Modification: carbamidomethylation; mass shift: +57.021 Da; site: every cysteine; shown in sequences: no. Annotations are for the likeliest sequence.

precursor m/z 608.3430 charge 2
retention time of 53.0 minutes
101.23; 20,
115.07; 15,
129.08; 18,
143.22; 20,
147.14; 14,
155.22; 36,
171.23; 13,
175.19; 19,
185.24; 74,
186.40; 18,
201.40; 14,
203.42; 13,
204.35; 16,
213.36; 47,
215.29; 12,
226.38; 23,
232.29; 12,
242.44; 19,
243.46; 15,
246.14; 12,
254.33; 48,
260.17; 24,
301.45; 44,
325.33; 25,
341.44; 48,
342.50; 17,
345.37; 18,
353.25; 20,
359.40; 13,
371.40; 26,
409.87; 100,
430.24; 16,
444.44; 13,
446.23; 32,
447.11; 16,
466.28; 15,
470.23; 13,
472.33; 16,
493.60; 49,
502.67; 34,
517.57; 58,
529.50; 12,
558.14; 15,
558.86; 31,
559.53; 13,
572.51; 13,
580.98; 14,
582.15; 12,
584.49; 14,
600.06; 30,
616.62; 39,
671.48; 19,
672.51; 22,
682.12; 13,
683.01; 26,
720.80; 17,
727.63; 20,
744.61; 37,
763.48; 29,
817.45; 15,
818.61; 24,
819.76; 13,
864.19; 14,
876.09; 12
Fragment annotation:
147.14,y1
260.17,y2
446.23,y4
517.57,y5
616.62,y6
744.61,y7
502.67,y9^2
558.86,y10^2
213.36,b2
341.44,b3
472.33,b4
242.44,y2-18
371.40,y3-18
185.24,a2
444.44,a4
Likeliest peptide: VLQMQVAGELK 99%
Chemical formula: C53H94N14O16S; Theoretical neutral mass: 1214.6693 Da; Precursor mass error: +1.8 ppm; Cleavages seen: 9 of 10; Protein match: Zfp593 opposite strand (Zfp593os, A0A0U1RNU5); Protein positions: 13-23; Organism: Mus musculus; Measured neutral mass: 1214.671 Da

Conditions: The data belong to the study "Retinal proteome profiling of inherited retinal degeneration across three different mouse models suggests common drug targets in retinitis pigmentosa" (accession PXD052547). The sample was prepared from Mus musculus. Sample conditions: material: retina; genotype: RhoP23H/WT heterozygous; health: retinitis pigmentosa model (autosomal dominant). Cleaved with trypsin. Instrument: Orbitrap Fusion Lumos, HCD. Expect fragment mass errors of up to 0.5 m/z.